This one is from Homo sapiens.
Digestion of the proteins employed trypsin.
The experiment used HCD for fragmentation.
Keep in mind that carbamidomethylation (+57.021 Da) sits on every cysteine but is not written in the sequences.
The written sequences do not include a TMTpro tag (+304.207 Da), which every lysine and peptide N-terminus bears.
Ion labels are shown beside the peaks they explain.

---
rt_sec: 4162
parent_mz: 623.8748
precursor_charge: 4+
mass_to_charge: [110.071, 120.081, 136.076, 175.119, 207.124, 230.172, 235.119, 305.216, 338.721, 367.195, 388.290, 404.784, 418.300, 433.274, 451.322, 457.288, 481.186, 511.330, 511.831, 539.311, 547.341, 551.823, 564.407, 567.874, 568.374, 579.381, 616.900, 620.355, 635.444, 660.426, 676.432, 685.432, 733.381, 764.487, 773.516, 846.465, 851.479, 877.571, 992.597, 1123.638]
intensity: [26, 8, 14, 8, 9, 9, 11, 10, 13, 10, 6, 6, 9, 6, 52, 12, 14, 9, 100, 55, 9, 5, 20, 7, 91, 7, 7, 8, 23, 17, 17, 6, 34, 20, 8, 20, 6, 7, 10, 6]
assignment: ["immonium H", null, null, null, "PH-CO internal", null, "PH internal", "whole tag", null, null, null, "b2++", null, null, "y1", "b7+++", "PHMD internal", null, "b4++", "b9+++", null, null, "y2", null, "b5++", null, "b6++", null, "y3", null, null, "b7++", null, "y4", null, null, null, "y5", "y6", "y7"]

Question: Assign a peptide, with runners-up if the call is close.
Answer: KAVDIPHMDIEALK
Assignment confidence: firm, 99%
Alternatives: none found